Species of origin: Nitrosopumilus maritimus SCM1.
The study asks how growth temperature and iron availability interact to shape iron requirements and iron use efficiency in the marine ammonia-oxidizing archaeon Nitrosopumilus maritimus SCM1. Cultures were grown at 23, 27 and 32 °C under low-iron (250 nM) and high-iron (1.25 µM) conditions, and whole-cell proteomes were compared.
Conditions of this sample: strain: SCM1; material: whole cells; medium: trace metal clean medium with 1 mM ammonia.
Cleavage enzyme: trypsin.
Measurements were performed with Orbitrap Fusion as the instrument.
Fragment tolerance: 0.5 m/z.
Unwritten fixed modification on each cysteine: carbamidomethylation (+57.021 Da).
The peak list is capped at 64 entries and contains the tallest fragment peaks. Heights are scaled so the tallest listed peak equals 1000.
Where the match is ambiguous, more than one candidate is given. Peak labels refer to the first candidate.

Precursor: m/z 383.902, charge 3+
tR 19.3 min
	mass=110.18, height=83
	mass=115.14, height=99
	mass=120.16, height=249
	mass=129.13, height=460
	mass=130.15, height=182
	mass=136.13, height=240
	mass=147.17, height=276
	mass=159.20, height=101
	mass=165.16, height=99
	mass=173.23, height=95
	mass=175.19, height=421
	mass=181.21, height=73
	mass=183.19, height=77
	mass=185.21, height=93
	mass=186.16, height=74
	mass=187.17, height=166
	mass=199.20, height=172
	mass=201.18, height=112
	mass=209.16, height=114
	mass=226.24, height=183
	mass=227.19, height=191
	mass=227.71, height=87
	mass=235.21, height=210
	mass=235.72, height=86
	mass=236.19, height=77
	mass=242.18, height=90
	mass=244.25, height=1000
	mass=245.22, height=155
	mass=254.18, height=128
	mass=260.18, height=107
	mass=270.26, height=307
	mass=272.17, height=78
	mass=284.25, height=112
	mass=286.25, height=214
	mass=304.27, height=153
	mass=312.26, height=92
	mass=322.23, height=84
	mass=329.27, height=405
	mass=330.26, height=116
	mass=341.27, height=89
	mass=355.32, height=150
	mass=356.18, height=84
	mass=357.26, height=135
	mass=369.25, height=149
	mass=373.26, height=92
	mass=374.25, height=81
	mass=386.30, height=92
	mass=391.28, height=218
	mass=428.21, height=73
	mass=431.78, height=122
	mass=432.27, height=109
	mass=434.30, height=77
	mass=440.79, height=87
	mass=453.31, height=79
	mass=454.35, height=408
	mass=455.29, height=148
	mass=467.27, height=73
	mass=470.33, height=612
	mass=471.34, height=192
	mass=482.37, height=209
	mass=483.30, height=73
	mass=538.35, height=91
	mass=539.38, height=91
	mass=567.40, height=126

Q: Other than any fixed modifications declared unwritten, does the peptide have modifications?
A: Modifications to report: none.

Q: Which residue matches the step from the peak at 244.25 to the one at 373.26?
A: They sit 129.01 apart, and that matches glutamate (E) (residue mass 129.04).

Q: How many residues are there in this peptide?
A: Its length is 10 residues.

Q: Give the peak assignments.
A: 129.13 = y1-H2O, 147.17 = y1, 235.72 = b4++ or y4++, 242.18 = b2, 244.25 = y2, 284.25 = b5++, 329.27 = a3, 357.26 = b3, 373.26 = y3, 470.33 = y4 or b4, 567.40 = b5

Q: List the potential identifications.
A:
- IKDLPIPEPK (99%)

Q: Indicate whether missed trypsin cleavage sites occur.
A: 1 found, after K2.